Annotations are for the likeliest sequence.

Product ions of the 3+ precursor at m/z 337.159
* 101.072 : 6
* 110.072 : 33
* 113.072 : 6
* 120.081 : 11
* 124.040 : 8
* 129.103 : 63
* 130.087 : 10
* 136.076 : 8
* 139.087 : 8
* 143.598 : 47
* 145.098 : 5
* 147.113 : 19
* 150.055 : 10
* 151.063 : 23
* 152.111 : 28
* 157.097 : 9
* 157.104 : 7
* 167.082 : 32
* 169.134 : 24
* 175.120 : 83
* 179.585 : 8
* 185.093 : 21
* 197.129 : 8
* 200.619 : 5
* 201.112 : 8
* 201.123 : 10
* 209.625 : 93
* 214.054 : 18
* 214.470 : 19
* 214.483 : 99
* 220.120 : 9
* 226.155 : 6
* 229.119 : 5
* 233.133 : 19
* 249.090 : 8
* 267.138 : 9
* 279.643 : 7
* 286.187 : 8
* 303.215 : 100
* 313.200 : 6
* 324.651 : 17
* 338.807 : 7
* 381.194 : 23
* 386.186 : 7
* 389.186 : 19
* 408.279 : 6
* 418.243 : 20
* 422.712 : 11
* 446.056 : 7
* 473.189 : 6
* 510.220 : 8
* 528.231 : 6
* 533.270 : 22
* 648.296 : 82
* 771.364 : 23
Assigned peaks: 175.120 y1, 303.215 y2, 152.111 y2++, 418.243 y3, 209.625 y3++, 533.270 y4, 267.138 y4++, 648.296 y5, 324.651 y5++, 381.194 y6++, 249.090 b2, 286.187 y2-NH3, 143.598 y2-NH3++, 200.619 y3-H2O++, 201.112 y3-NH3++, 185.093 b2-CH4SO, 528.231 b5-CH4SO, 201.123 internal LD-CO, 229.119 internal LD
Candidate peptides:
- TM(ox)LDDDKR (confidence 99%)
Modifications: oxidation on M2; Theoretical neutral mass: 1008.4546 Da; Matched intensity: 51%; Cleavages seen: 6 of 7; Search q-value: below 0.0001; Protein's organism: Homo sapiens; Residues the ladder does not order: T1-M2

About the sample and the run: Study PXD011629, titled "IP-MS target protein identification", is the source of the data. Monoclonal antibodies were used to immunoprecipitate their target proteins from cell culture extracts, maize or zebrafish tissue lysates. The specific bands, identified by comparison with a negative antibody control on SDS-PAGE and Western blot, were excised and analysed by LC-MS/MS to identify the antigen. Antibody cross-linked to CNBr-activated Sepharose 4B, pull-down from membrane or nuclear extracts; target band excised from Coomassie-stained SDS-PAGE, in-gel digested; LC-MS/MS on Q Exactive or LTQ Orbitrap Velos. Recorded for this sample: material: SDS-PAGE gel band of immunoprecipitate; treatment: immunoprecipitation with monoclonal antibody; extract: antibody pull-down, in-gel digest. enzyme=trypsin. The experiment used HCD for fragmentation.